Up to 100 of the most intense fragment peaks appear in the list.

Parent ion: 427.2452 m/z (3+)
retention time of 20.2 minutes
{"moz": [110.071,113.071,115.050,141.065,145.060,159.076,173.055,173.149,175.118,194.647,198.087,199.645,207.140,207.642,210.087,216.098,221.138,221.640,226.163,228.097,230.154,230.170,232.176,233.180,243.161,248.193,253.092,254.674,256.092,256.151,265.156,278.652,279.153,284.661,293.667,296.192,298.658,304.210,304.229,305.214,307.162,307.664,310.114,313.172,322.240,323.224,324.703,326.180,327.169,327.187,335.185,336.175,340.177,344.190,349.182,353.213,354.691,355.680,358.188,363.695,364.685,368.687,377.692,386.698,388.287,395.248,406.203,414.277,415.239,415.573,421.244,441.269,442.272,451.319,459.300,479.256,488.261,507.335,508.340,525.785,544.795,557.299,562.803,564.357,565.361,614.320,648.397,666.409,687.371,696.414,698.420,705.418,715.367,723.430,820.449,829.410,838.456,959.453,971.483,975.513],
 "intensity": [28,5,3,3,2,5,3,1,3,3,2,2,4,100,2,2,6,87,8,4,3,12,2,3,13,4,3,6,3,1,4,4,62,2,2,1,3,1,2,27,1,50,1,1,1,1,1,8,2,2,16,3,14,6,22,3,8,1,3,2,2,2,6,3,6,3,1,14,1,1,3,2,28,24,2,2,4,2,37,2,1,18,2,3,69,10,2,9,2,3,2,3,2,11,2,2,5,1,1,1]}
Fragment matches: 451.319 y1, 226.163 y1^2, 508.340 y2, 254.674 y2^2, 565.361 y3, 838.456 y6, 442.272 b1, 221.640 b1^2, 715.367 b4, 358.188 b4^2, 386.698 b5^2, 829.410 b6, 820.449 y6-H2O, 349.182 b4-H2O^2, 377.692 b5-H2O^2, 406.203 b6-H2O^2, 414.277 a1, 687.371 a4, 421.244 parent-H2O^3, 110.071 imm. H, 305.214 intact tag
Possible peptides: {"(tmtpro)-HESGGGK(tmtpro)": "medium"}

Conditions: Taxonomy: Homo sapiens. The protein sample was treated with trypsin for digestion. Mass spectrometer Orbitrap Exploris 480, fragmentation HCD.